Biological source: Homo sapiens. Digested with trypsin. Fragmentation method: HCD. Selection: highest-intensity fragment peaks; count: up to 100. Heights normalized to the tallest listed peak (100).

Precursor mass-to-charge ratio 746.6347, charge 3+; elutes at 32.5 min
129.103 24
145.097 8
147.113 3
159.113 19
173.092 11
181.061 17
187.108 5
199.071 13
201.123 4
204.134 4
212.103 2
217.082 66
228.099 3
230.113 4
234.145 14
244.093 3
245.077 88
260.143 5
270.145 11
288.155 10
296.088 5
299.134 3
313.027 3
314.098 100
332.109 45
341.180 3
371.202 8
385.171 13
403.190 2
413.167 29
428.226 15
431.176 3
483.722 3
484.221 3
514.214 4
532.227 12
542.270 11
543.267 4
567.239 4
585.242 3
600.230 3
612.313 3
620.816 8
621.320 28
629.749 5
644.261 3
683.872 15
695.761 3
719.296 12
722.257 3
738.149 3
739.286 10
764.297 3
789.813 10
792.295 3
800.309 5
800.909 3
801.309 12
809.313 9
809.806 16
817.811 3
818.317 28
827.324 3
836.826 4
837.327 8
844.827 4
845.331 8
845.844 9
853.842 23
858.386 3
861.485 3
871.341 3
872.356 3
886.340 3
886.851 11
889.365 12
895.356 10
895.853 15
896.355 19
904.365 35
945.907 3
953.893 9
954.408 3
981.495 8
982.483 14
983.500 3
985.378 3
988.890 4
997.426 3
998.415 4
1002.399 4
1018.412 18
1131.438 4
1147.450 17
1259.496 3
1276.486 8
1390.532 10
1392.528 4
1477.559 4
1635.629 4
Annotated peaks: 314.10 -> b3-H2O | 245.08 -> b2 | 217.08 -> a2 | 332.11 -> b3 | 904.37 -> y16^2+ | 413.17 -> b4-H2O | 818.32 -> y14^2+ | 129.10 -> y1-H2O | 853.84 -> y15^2+ | 159.11 -> int(SV-CO) | 896.36 -> y16-NH3^2+ 13C | 1018.41 -> y8 | 1147.45 -> y9 | 809.81 -> y14-NH3^2+ | 895.85 -> y16-NH3^2+ | 428.23 -> y4 | 234.15 -> y2 | 889.37 -> y7 | 532.23 -> b5 | 270.15 -> int(SVT-H2O) | 173.09 -> int(TA) | 288.16 -> int(SVT) | 1390.53 -> y11 | 895.36 -> y16-H2O^2+ | 789.81 -> y13^2+ | 739.29 -> y12^2+ | 809.31 -> y14-H2O^2+ | 953.89 -> y17^2+ | 845.33 -> y15-NH3^2+ | 145.10 -> int(TA-CO) | 371.20 -> y3 | 1276.49 -> y10 | 187.11 -> int(SV) | 629.75 -> y10-H2O^2+ | 230.11 -> int(TAG) | 201.12 -> int(VT) | 988.89 -> y18-NH3^2+ | 844.83 -> y15-H2O^2+ | 1635.63 -> y14 | 514.21 -> b5-H2O | 1477.56 -> y12 | 997.43 -> y18^2+ | 871.34 -> y7-H2O | 147.11 -> y1 | 585.24 -> b6-H2O | 244.09 -> int(NE) | 431.18 -> b4 | 695.76 -> y11^2+ | 212.10 -> int(TAG-H2O)
Candidates, best first:
#1 DESVTAGTSNEEEC[+57.0215]WN[+0.9840]GHSK 0.99
Modified residues: carbamidomethylation on C14 and deamidation on N16
Theoretical neutral mass: 2236.8815 Da
Mass error: +0.4 ppm
Bond coverage: 16 of 19
Protein: Glypican-6 (GPC6, Q9Y625)
Organism: Homo sapiens
Residues the ladder does not order: D1-E2, C14-N16